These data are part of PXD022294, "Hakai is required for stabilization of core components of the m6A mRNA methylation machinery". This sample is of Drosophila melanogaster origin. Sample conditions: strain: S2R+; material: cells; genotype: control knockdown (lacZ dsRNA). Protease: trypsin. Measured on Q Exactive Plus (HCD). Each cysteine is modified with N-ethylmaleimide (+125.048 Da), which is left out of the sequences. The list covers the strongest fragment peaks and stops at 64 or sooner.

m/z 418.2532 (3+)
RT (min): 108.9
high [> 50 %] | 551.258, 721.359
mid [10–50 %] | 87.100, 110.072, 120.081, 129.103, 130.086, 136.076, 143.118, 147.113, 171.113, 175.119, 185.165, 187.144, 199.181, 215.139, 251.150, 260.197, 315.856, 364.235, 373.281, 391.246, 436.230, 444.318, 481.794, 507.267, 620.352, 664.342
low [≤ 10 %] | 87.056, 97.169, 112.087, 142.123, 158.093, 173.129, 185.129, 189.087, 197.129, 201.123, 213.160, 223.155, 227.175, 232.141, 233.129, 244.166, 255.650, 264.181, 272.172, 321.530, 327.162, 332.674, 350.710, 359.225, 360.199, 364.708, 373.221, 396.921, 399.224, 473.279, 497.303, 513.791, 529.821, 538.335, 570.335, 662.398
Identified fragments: y1 (147.113) | y2 (260.197) | y3 (373.281) | y3^2 (187.144) | y4 (444.318) | y9^2 (513.791) | y10^2 (570.335) | b2 (227.175) | b3 (364.235) | b6 (662.398) | y1-18 (129.103) | y1-17 (130.086) | y9-64^2 (481.794) | y10-64^2 (538.335) | a2 (199.181) | precursor-64^3 (396.921) | internal HLAN (436.230) | imm N (87.056) | imm H (110.072)
What it could be:
- ILHLANM[+15.9949]AIIK (0.99)
Theoretical neutral mass: 1251.7373 Da; Precursor error: +0.4 ppm; Explained intensity: 35%; Backbone bonds with an ion: 8 of 10; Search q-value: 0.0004; Observed mass: 1251.738 Da; Residues whose order the peaks leave open: L4-N6